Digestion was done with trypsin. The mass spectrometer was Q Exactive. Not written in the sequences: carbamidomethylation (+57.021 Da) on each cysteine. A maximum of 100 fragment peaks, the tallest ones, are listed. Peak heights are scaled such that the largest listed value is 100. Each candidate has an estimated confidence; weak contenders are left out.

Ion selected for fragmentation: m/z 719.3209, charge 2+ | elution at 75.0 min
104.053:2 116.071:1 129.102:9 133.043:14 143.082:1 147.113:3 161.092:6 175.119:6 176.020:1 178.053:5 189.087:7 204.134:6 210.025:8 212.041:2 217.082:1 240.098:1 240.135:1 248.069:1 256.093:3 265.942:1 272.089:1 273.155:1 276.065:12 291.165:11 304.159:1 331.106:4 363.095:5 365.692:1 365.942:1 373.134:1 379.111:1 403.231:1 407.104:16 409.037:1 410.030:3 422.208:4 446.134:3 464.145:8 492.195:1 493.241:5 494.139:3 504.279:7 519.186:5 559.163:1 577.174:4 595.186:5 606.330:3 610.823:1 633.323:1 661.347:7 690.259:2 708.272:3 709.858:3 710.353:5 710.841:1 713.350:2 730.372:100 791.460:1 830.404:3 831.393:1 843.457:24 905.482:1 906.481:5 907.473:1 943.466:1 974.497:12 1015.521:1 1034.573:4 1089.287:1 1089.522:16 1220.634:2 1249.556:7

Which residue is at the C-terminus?
Arginine (R)

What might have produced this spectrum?
* TSCDMLPETVER: confident, 99%

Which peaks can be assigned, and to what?
Imm-M at 104.053; Imm-C(cam) at 133.043; a2 at 161.092; y1 at 175.119; b2 at 189.087; SC internal at 248.069; CD internal at 276.065; y2 at 304.159; b3-H2O at 331.106; SCD internal at 363.095; y6(2+) at 365.692; y3 at 403.231; CDM internal at 407.104; b4-H2O at 446.134; b4 at 464.145; SCDM internal at 494.139; y4 at 504.279; b5-H2O at 577.174; b5 at 595.186; y5 at 633.323; b6-H2O at 690.259; b6 at 708.272; y6-NH3 at 713.350; y6 at 730.372; y7 at 843.457; y8 at 974.497; y9 at 1089.522; y10 at 1249.556
Probably mixed in: DTGEKDALIAMSGK, 2+, precursor 718.36. Ions: y1 at 147.113; y2 at 204.134; b2 at 217.082; y3 at 291.165; y4 at 422.208; y5 at 493.241; y6 at 606.330; y9 at 905.482